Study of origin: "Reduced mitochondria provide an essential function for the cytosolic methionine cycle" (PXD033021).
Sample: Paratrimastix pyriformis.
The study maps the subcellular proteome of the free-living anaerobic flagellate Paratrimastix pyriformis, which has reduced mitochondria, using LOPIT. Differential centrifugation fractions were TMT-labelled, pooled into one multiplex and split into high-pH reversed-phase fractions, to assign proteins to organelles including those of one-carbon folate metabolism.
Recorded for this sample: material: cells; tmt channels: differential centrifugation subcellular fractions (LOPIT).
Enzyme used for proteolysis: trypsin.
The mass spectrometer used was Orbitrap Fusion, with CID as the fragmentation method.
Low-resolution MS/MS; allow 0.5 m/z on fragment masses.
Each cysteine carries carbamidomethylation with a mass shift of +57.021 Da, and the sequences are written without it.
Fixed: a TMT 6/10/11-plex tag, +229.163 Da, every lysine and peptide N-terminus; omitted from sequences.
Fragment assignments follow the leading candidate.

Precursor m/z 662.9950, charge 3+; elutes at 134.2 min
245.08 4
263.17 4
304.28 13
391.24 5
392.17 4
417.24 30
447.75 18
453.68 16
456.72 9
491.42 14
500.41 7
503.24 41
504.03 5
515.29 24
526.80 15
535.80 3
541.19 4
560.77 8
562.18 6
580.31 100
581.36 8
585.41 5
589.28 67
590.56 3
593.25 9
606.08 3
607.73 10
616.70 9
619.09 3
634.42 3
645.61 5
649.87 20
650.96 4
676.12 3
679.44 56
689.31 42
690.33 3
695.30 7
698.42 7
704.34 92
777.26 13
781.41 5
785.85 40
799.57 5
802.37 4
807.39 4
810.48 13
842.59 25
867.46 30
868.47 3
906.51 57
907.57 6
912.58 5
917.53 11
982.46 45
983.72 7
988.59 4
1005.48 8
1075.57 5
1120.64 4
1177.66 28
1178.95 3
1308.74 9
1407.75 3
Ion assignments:
mz,ion
580.31,y4
704.34,b11²⁺
589.28,b9²⁺
906.51,b6
679.44,y5
982.46,y8
503.24,b7²⁺
785.85,b12²⁺
417.24,y3
867.46,y7
1177.66,b9
842.59,b13²⁺
515.29,b3
453.68,b6²⁺
810.48,y6
304.28,y2
1308.74,b10
581.36,y4 M+1
560.77,b8²⁺
1005.48,b7
907.57,b6 M+1
1120.64,b8
606.08,y10²⁺
634.42,a4
868.47,y7 M+1
1407.75,b11
Leading candidate: EGVFDEVDGMVYIER
Probability correct: 99%
Monoisotopic mass: 1985.9607 Da
Explained intensity: 72%
Bonds covered: 10 of 14
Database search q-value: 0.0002
Protein: Bifunctional protein FolD (PAPYR_7243, A0ABQ8UHG2)
Protein positions: 86-100
Organism: Paratrimastix pyriformis